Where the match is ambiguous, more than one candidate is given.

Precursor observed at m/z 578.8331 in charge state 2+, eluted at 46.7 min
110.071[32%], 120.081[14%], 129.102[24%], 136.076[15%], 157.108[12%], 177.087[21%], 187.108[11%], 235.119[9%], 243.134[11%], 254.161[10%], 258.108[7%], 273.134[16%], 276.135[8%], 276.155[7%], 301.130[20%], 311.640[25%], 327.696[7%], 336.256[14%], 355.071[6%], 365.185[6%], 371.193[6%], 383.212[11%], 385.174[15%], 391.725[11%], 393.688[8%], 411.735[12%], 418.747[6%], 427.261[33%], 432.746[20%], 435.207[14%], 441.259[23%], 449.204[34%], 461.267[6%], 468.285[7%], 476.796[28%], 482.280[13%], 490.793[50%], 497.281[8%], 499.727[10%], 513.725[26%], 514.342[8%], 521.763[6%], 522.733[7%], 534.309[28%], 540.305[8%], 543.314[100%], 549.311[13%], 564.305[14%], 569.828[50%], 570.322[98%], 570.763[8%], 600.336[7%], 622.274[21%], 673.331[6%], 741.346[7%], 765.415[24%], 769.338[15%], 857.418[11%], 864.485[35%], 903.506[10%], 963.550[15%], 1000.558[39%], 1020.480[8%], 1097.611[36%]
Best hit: RPRFPQVVSA, probability 99%
Modified residues: none
Monoisotopic mass: 1155.6513 Da
Mass error: +0.3 ppm
Backbone bonds with an ion: 8 of 9
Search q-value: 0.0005
Neutral mass: 1155.652 Da
Fragment annotation: F immonium at 120.081, y2 at 177.087, internal VS at 187.108, b2 at 254.161, y3 at 276.155, b5²⁺ at 327.696, b6-NH3²⁺ at 383.212, b6²⁺ at 391.725, b7-NH3²⁺ at 432.746, b7²⁺ at 441.259, b8-NH3²⁺ at 482.280, b8²⁺ at 490.793, b9²⁺ at 534.309, b4-NH3 at 540.305, parent-H2O²⁺ at 569.828, parent-NH3²⁺ at 570.322, y6 at 600.336, b6-NH3 at 765.415, b7-NH3 at 864.485, y8 at 903.506, b8-NH3 at 963.550, y9 at 1000.558

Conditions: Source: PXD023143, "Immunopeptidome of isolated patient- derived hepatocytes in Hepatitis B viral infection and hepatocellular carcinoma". The sample is from Homo sapiens. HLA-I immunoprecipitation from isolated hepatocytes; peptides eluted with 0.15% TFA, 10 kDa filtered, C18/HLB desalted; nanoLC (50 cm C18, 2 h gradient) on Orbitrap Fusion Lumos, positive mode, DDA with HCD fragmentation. Sample details: extract: HLA-I bound peptides (immunoprecipitation). The workflow contained no protease digestion step. Spectra were acquired by HCD fragmentation; the instrument was Orbitrap Fusion Lumos.